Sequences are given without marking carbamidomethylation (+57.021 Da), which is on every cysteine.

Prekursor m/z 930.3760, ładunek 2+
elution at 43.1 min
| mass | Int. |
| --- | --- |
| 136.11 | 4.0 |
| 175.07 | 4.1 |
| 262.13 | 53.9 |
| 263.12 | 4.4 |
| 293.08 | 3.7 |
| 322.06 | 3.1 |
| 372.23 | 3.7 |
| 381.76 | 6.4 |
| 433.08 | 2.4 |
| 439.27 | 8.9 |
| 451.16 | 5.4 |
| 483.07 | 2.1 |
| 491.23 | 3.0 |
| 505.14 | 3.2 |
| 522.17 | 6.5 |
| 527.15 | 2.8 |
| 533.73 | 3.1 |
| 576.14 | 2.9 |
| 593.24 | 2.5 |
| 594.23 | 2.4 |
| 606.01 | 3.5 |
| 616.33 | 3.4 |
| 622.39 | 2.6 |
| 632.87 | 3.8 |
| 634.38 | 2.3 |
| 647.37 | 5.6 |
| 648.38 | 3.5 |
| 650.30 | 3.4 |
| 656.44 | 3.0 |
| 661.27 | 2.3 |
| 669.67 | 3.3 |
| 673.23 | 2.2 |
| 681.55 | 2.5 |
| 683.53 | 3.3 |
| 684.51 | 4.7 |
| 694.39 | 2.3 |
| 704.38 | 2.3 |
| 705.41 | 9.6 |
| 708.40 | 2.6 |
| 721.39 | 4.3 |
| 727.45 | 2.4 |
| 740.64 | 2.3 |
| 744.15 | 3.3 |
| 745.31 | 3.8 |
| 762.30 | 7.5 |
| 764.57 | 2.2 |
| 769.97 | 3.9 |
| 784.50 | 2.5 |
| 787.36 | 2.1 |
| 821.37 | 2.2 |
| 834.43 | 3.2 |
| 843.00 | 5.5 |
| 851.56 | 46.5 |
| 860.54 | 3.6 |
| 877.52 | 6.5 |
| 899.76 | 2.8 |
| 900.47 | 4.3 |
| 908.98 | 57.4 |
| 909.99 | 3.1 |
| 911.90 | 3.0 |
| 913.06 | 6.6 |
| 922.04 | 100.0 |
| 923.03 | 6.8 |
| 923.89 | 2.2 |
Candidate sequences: {"[Carbamyl]-DYEAAGAFDDDRNDSR": "likely"}
Fragment matches: imm. Y 136.11, y1 175.07, y2 262.13, b2 322.06, b3-H2O 433.08, b3 451.16, y4 491.23, b4 522.17, b5 593.24, y5 647.37, b6 650.30, y13(2+) 705.41, b7 721.39, y6-NH3 745.31, y6 762.30, y15(2+) 851.56, y7 877.52

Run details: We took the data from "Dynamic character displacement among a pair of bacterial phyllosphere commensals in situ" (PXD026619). Species listed for the study: Rhizobium sp. Leaf68 and Sphingomonas sp. Leaf257. Protease used: trypsin. The instrument was Orbitrap Fusion, and the fragmentation method was HCD. Fragment masses are of low resolution, good to about 0.5 m/z.